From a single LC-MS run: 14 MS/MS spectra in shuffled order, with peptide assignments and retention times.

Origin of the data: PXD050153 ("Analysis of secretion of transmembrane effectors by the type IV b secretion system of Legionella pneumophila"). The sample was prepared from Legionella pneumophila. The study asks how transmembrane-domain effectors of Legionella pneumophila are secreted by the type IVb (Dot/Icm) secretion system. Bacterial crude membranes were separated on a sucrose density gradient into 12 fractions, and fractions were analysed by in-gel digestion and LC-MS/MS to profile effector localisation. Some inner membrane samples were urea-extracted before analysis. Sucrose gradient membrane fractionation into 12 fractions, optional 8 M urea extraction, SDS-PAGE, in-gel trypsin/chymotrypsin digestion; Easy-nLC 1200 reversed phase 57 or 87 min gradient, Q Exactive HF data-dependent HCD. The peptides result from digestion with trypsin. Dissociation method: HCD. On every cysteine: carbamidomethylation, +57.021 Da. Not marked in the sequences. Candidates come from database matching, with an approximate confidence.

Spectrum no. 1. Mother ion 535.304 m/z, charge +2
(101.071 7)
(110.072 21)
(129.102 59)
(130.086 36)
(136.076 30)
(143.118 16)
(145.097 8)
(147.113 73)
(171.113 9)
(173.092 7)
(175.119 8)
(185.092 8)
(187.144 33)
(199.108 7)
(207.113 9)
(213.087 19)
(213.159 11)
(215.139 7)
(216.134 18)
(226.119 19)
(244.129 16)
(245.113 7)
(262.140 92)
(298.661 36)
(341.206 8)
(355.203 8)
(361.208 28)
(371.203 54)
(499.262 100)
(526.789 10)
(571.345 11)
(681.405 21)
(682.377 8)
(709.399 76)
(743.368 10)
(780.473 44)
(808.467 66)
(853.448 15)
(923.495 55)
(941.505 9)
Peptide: RVDQPLVDK
Certainty: 99%
Alternative assignments: -
Matched peaks: 101.071 is imm Q | 129.102 is y1-H2O | 130.086 is y1-NH3 | 147.113 is y1 | 213.159 is int. LV | 226.119 is int. QP | 244.129 is y2-H2O | 245.113 is y2-NH3 | 262.140 is y2 | 298.661 is b5^2 | 355.203 is b6^2 | 361.208 is y3 | 371.203 is b3 | 499.262 is b4 | 526.789 is precursor-NH3^2 | 571.345 is y5 | 681.405 is a6 | 682.377 is y6-NH3 | 709.399 is b6 | 780.473 is a7 | 808.467 is b7 | 923.495 is b8
Recorded at 11.7 min

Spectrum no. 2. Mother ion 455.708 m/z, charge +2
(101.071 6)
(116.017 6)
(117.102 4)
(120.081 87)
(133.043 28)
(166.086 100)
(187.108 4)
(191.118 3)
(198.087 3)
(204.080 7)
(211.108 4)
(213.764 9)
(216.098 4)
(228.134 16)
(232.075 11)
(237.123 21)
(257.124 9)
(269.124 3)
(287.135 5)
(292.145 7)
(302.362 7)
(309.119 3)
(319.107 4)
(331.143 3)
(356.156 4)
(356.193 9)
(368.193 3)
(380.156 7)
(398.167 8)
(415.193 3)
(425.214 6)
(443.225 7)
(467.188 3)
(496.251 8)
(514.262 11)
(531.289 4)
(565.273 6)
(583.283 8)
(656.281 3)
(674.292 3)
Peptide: VQQSACAF
Certainty: 99%
Alternative assignments: -
Matched peaks: 101.071 is imm Q | 120.081 is imm F | 133.043 is imm C(cam) | 166.086 is y1 | 198.087 is int. QS-H2O | 204.080 is int. AC-CO | 211.108 is b2-NH3 | 216.098 is int. QS | 228.134 is b2 | 232.075 is int. AC | 237.123 is y2 | 257.124 is int. QQ | 269.124 is int. QSA-H2O | 287.135 is int. QSA | 319.107 is int. SAC | 356.193 is b3 | 415.193 is int. QQSA | 425.214 is b4-H2O | 443.225 is b4 | 496.251 is b5-H2O | 514.262 is b5 | 656.281 is b6-H2O | 674.292 is b6
Recorded at 18.5 min

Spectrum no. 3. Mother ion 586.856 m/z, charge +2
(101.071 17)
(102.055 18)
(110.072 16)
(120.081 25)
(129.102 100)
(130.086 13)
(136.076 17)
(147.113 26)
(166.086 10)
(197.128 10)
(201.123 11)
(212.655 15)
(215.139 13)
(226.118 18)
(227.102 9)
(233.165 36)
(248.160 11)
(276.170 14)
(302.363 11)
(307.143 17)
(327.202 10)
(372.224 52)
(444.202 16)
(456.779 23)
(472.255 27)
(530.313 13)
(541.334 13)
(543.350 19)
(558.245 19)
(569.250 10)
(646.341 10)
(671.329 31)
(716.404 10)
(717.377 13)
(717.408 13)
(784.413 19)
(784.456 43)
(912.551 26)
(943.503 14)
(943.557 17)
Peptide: IFKGEILPQK
Certainty: 99%
Alternative assignments: -
Matched peaks: 101.071 is imm Q | 102.055 is imm E | 120.081 is imm F | 129.102 is y1-H2O | 130.086 is y1-NH3 | 147.113 is y1 | 233.165 is a2 | 372.224 is y3 | 456.779 is y8^2 | 530.313 is y9^2 | 784.456 is y7 | 912.551 is y8
Recorded at 19.8 min

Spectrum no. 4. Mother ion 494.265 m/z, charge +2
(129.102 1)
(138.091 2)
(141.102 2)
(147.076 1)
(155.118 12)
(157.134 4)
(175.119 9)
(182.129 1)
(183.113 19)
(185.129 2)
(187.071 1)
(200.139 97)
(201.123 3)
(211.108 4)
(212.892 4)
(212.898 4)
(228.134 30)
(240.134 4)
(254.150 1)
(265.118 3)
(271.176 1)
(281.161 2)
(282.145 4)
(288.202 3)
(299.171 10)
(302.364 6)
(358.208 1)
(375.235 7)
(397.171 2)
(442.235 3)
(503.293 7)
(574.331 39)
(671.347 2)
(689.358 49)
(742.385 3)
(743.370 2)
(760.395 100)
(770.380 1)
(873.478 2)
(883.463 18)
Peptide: NLADAQSIR
Certainty: 99%
Alternative assignments: -
Matched peaks: 157.134 is int. LA-CO | 175.119 is y1 | 183.113 is int. SI-H2O | 185.129 is int. LA | 187.071 is int. AD | 200.139 is a2 | 201.123 is int. SI | 211.108 is b2-NH3 | 228.134 is b2 | 271.176 is a3 | 281.161 is b3-H2O | 282.145 is b3-NH3 | 288.202 is y2 | 299.171 is b3 | 358.208 is y3-NH3 | 375.235 is y3 | 397.171 is b4-NH3 | 503.293 is y4 | 574.331 is y5 | 671.347 is y6-H2O | 689.358 is y6 | 742.385 is y7-H2O | 743.370 is y7-NH3 | 760.395 is y7 | 873.478 is y8
Recorded at 15.0 min

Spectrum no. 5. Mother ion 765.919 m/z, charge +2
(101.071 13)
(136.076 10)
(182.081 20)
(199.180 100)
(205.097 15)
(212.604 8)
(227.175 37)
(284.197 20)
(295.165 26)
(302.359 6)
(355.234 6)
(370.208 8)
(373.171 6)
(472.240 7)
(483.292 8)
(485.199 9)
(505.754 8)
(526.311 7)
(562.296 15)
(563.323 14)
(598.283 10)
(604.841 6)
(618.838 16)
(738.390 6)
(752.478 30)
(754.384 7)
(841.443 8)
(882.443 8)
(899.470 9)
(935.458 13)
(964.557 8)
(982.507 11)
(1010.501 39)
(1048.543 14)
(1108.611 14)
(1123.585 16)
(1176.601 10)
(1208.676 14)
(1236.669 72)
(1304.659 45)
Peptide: LIGAQLRPDSGQIY
Certainty: 99%
Alternative assignments: -
Matched peaks: 101.071 is imm Q | 136.076 is imm Y | 182.081 is y1 | 199.180 is a2 | 227.175 is b2 | 284.197 is b3 | 295.165 is y2 | 355.234 is b4 | 370.208 is int. IGAQ | 483.292 is b5 | 485.199 is int. PDSGQ | 598.283 is int. PDSGQI | 618.838 is b12^2 | 752.478 is b7 | 935.458 is y8 | 964.557 is b9 | 1048.543 is y9 | 1108.611 is b11 | 1176.601 is y10 | 1208.676 is a12 | 1236.669 is b12 | 1304.659 is y12
Recorded at 30.7 min

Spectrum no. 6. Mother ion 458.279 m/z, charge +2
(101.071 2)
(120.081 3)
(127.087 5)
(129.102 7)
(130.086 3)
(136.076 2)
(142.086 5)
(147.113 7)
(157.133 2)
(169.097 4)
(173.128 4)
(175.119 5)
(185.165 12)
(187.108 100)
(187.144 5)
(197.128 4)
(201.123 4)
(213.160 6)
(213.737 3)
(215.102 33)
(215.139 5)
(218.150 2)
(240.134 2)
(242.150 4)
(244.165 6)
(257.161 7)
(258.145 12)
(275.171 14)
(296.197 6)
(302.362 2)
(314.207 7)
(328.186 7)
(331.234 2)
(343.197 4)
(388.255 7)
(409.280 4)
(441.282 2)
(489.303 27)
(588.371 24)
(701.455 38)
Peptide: DVLVTIQK
Certainty: 99%
Alternative assignments: -
Matched peaks: 101.071 is imm Q | 129.102 is y1-H2O | 130.086 is y1-NH3 | 147.113 is y1 | 173.128 is int. VT-CO | 185.165 is int. VL-CO | 187.108 is a2 | 187.144 is int. TI-CO | 197.128 is int. TI-H2O | 201.123 is int. VT | 213.160 is int. VL | 215.102 is b2 | 215.139 is int. TI | 242.150 is int. IQ | 257.161 is y2-H2O | 258.145 is y2-NH3 | 275.171 is y2 | 296.197 is int. LVT-H2O | 314.207 is int. LVT | 328.186 is b3 | 343.197 is int. TIQ | 388.255 is y3 | 489.303 is y4 | 588.371 is y5 | 701.455 is y6
Recorded at 23.0 min

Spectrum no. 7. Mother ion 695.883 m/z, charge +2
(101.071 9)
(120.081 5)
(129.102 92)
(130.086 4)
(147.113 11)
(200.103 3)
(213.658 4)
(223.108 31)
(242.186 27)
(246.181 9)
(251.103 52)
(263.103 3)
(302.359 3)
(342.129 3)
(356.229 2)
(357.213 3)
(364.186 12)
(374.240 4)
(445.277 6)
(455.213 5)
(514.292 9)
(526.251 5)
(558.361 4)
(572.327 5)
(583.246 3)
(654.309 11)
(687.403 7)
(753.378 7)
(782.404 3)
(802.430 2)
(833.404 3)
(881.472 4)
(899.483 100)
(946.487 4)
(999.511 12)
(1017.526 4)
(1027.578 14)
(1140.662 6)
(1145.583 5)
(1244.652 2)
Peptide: SYLKPDELAQVK
Certainty: 99%
Alternative assignments: -
Matched peaks: 101.071 is imm Q | 129.102 is y1-H2O | 130.086 is y1-NH3 | 147.113 is y1 | 200.103 is int. AQ | 223.108 is a2 | 242.186 is int. LK | 246.181 is y2 | 251.103 is b2 | 342.129 is int. PDE | 356.229 is y3-H2O | 357.213 is y3-NH3 | 364.186 is b3 | 374.240 is y3 | 445.277 is y4 | 455.213 is int. PDEL | 514.292 is y9^2 | 526.251 is int. PDELA | 558.361 is y5 | 654.309 is int. PDELAQ | 687.403 is y6 | 802.430 is y7 | 833.404 is b7 | 881.472 is y8-H2O | 899.483 is y8 | 946.487 is b8 | 999.511 is b9-H2O | 1017.526 is b9 | 1027.578 is y9 | 1140.662 is y10 | 1145.583 is b10 | 1244.652 is b11
Recorded at 22.7 min

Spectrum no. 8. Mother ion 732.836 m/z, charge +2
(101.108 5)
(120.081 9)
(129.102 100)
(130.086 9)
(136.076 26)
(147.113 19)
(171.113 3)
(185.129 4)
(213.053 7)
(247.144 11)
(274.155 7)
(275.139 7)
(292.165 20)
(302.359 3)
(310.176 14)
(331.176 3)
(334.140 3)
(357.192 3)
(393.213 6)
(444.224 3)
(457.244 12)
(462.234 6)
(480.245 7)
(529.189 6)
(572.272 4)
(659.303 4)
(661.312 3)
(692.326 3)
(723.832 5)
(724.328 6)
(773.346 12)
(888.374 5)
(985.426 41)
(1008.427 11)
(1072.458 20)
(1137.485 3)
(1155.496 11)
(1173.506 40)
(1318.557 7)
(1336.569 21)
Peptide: KYTSPDNSDFYK
Certainty: 99%
Alternative assignments: -
Matched peaks: 101.108 is a1 | 120.081 is imm F | 129.102 is y1-H2O | 130.086 is y1-NH3 | 136.076 is imm Y | 147.113 is y1 | 274.155 is b2-H2O | 275.139 is b2-NH3 | 292.165 is b2 | 310.176 is y2 | 393.213 is b3 | 457.244 is y3 | 462.234 is b4-H2O | 480.245 is b4 | 529.189 is int. PDNSD | 572.272 is y4 | 659.303 is y5 | 692.326 is b6 | 723.832 is precursor-H2O^2 | 724.328 is precursor-NH3^2 | 773.346 is y6 | 888.374 is y7 | 985.426 is y8 | 1008.427 is b9 | 1072.458 is y9 | 1137.485 is b10-H2O | 1155.496 is b10 | 1173.506 is y10 | 1318.557 is b11 | 1336.569 is y11
Recorded at 15.4 min

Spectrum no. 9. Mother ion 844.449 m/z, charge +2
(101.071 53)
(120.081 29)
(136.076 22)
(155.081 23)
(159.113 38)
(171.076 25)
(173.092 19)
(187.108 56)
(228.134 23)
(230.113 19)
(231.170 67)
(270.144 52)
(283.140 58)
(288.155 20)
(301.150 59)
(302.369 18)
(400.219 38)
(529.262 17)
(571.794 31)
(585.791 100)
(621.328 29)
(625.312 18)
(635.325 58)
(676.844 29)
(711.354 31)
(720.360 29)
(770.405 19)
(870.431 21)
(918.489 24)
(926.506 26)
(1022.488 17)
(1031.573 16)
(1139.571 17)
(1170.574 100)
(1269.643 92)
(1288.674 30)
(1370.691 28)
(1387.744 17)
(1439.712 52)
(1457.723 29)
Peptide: ATQVEQLRDEVTSVL
Certainty: 99%
Alternative assignments: -
Matched peaks: 101.071 is imm Q | 155.081 is b2-H2O | 159.113 is int. SV-CO | 173.092 is b2 | 187.108 is int. SV | 228.134 is int. QV | 230.113 is int. TQ | 231.170 is y2 | 270.144 is int. VTS-H2O | 283.140 is b3-H2O | 288.155 is int. VTS | 301.150 is b3 | 400.219 is b4 | 529.262 is b5 | 585.791 is b10^2 | 635.325 is b11^2 | 676.844 is b12-H2O^2 | 720.360 is b13-H2O^2 | 770.405 is b7 | 918.489 is y8 | 926.506 is b8 | 1031.573 is y9 | 1170.574 is b10 | 1269.643 is b11 | 1288.674 is y11 | 1370.691 is b12 | 1387.744 is y12 | 1439.712 is b13-H2O | 1457.723 is b13
Recorded at 42.9 min

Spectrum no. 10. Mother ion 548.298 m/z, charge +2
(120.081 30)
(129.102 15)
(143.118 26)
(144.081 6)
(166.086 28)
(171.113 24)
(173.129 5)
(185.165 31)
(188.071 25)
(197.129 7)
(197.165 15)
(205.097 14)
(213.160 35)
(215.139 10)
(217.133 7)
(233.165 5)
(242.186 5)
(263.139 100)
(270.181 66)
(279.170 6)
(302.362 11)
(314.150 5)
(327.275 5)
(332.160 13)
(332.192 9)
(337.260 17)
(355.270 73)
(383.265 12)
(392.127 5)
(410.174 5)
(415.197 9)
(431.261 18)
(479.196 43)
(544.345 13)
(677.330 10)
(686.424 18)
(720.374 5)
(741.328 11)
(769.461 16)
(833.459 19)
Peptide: KLIPSFM(ox)PF
Certainty: 99%
Alternative assignments: -
Matched peaks: 120.081 is imm F | 166.086 is y1 | 242.186 is b2 | 263.139 is y2 | 270.181 is b5^2 | 314.150 is int. PSF-H2O | 327.275 is a3 | 332.160 is int. PSF | 337.260 is b3-H2O | 355.270 is b3 | 410.174 is y3 | 479.196 is int. PSFM(ox) | 677.330 is y6-CH4SO | 686.424 is b6 | 741.328 is y6 | 769.461 is b7-CH4SO | 833.459 is b7
Recorded at 41.1 min

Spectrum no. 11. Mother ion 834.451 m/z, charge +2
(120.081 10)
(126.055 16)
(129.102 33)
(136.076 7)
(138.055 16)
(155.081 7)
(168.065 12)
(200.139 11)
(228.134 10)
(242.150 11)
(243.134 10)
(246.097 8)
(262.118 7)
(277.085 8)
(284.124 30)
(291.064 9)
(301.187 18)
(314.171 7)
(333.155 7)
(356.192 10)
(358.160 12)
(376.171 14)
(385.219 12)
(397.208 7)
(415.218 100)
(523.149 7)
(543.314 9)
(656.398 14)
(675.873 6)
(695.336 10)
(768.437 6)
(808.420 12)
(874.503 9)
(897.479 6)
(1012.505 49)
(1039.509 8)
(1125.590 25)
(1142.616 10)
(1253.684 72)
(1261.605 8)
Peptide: RLDINGVEDLKPGEL
Certainty: 99%
Alternative assignments: -
Matched peaks: 155.081 is int. PG | 200.139 is int. IN-CO | 228.134 is int. IN | 243.134 is y2-H2O | 284.124 is int. PGE | 358.160 is int. EDL | 385.219 is b3 | 397.208 is y4-H2O | 415.218 is y4 | 543.314 is y5 | 656.398 is y6 | 675.873 is b12^2 | 768.437 is b7 | 897.479 is b8 | 1012.505 is b9 | 1125.590 is b10 | 1253.684 is b11
Recorded at 34.6 min

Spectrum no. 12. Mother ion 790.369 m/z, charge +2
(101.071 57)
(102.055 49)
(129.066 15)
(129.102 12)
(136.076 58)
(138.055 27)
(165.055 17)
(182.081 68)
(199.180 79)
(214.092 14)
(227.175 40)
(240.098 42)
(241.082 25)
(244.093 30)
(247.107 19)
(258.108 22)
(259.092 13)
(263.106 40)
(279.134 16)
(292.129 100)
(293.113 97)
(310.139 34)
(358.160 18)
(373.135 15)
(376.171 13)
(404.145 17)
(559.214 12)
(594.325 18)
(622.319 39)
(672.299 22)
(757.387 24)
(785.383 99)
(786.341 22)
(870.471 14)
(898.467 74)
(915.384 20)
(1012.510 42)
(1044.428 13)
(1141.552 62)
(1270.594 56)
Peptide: LLEEHYINEEQY
Certainty: 99%
Alternative assignments: -
Matched peaks: 101.071 is imm Q | 102.055 is imm E | 136.076 is imm Y | 182.081 is y1 | 199.180 is a2 | 227.175 is b2 | 240.098 is int. EQ-H2O | 241.082 is int. EE-H2O | 244.093 is int. NE | 258.108 is int. EQ | 259.092 is int. EE | 292.129 is y2-H2O | 293.113 is y2-NH3 | 310.139 is y2 | 373.135 is int. NEE | 559.214 is int. EEHY | 594.325 is a5 | 622.319 is b5 | 757.387 is a6 | 785.383 is b6 | 870.471 is a7 | 898.467 is b7 | 1012.510 is b8 | 1141.552 is b9 | 1270.594 is b10
Recorded at 27.0 min

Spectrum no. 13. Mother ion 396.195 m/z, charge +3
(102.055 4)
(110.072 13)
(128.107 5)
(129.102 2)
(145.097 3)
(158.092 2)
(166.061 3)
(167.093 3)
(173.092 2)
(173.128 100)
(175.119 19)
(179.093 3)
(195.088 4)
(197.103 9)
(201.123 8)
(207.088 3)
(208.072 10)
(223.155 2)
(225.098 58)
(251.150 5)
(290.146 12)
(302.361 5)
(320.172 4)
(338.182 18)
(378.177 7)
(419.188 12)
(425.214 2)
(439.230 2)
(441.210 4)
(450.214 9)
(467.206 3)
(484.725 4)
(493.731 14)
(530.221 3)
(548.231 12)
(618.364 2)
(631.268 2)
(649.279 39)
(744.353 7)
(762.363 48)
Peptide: SLSHLTEEDR
Certainty: 99%
Alternative assignments: -
Matched peaks: 102.055 is imm E | 110.072 is imm H | 158.092 is y1-NH3 | 173.128 is a2 | 175.119 is y1 | 197.103 is int. SH-CO | 201.123 is b2 | 207.088 is int. SH-H2O | 223.155 is int. HL-CO | 225.098 is int. SH | 251.150 is int. HL | 290.146 is y2 | 320.172 is int. LSH-H2O | 338.182 is int. LSH | 419.188 is y3 | 425.214 is b4 | 439.230 is int. SHLT | 441.210 is y7-H2O^2 | 450.214 is y7^2 | 484.725 is y8-H2O^2 | 493.731 is y8^2 | 530.221 is y4-H2O | 548.231 is y4 | 631.268 is y5-H2O | 649.279 is y5 | 744.353 is y6-H2O | 762.363 is y6
Recorded at 12.1 min

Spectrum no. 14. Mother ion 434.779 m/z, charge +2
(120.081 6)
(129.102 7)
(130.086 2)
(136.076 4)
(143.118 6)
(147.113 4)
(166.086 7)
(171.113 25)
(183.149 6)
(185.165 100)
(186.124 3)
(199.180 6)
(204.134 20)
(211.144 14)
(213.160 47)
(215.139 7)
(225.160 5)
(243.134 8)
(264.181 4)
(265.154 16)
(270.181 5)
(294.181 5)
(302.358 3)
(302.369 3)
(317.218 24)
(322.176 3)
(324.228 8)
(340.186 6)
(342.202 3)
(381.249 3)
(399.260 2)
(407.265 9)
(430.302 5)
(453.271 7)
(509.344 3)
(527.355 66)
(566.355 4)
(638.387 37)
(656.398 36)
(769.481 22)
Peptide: VLEPLIGK
Certainty: 99%
Alternative assignments: -
Matched peaks: 129.102 is y1-H2O | 130.086 is y1-NH3 | 143.118 is int. IG-CO | 147.113 is y1 | 171.113 is int. IG | 183.149 is int. PL-CO | 185.165 is a2 | 186.124 is y2-H2O | 204.134 is y2 | 211.144 is int. PL | 213.160 is b2 | 215.139 is int. LE-CO | 243.134 is int. LE | 264.181 is y5^2 | 317.218 is y3 | 322.176 is int. LEP-H2O | 324.228 is int. PLI | 340.186 is int. LEP | 342.202 is b3 | 381.249 is int. PLIG | 430.302 is y4 | 453.271 is int. LEPL | 527.355 is y5 | 638.387 is y6-H2O | 656.398 is y6 | 769.481 is y7
Recorded at 26.1 min